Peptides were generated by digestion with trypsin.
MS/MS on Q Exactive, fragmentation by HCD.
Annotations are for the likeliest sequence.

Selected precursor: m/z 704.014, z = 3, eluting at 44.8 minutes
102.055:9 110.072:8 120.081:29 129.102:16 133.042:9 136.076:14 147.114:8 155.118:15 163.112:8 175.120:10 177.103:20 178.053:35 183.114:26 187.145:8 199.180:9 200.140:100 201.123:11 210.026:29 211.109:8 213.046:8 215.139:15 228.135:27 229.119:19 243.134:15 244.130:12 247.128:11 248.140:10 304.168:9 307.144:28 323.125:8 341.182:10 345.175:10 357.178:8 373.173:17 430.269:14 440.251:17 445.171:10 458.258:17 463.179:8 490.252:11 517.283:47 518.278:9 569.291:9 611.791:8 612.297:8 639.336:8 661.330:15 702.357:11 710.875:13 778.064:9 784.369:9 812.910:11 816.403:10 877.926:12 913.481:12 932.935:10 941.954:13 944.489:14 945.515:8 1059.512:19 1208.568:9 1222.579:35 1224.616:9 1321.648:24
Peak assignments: 102.055 -> E immonium; 120.081 -> F immonium; 129.102 -> y1-H2O; 133.042 -> C(cam) immonium; 136.076 -> Y immonium; 147.114 -> y1; 200.140 -> a2; 211.109 -> b2-NH3; 215.139 -> int LE-CO; 228.135 -> b2; 243.134 -> int LE; 244.130 -> int DK; 304.168 -> int GFV; 307.144 -> y2; 357.178 -> b3; 463.179 -> int EEGF; 517.283 -> y4; 611.791 -> y10++; 612.297 -> y10++ isotope; 661.330 -> y11++; 702.357 -> y6; 710.875 -> y12++; 812.910 -> y14++; 816.403 -> y7; 932.935 -> y16-H2O++; 941.954 -> y16++; 944.489 -> y8; 1059.512 -> y9; 1222.579 -> y10; 1321.648 -> y11
Match: NLEEGFVVYDKNNAPLC[+57.0215]K
How sure: almost certain, 99%
Molecular formula: C93H144N24O30S | Calculated mass: 2109.0201 Da | Share of listed intensity explained: 56% | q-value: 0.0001 | Precursor neutral mass: 2109.020 Da | Stretches of unproven order: N1-L2, G5-F6, N13-A14, P15-L16